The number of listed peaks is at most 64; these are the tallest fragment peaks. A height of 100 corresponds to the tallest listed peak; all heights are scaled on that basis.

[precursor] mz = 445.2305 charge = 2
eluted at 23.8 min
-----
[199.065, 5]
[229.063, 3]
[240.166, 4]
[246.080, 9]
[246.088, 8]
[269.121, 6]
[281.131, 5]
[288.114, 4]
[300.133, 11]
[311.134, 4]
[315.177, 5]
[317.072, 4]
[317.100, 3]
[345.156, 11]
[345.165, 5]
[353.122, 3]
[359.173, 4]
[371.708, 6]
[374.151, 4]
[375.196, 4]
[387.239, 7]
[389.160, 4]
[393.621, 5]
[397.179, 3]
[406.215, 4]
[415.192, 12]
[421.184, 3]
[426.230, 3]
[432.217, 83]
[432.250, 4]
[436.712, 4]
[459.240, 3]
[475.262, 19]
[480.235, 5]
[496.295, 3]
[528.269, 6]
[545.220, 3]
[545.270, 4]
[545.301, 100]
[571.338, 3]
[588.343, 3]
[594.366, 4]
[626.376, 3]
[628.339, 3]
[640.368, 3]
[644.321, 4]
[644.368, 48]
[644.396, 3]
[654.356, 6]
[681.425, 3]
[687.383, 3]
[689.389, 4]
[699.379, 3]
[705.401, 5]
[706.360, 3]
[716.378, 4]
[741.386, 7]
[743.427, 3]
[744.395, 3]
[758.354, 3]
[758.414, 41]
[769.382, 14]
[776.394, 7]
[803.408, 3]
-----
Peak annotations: {"y5": 545.30, "y4": 432.22, "y6": 644.37, "y7": 758.41, "y4-NH3": 415.19, "b3": 345.16, "b2": 246.09, "y7-NH3": 741.39, "y5-NH3": 528.27, "y3": 375.20, "parent-NH3++": 436.71, "b2-NH3": 229.06}
Hits:
- MNVLGAER (prob. 99%)
Modifications: none | Error: -2.6 ppm | Matched intensity: 58% | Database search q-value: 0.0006 | Protein match: Acyl-CoA dehydrogenase (CCNA_00726, A0A0H3C5E8) | Protein positions: 35-42 | Observed mass: 888.446 Da | Peptide ends: one end was not made by the enzyme

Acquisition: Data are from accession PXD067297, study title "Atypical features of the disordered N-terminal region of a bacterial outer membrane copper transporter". Biological source: Caulobacter vibrioides NA1000. The sample: strain: NA1000; medium: PYE. Peptides were generated by digestion with trypsin. The spectra were recorded on timsTOF Pro.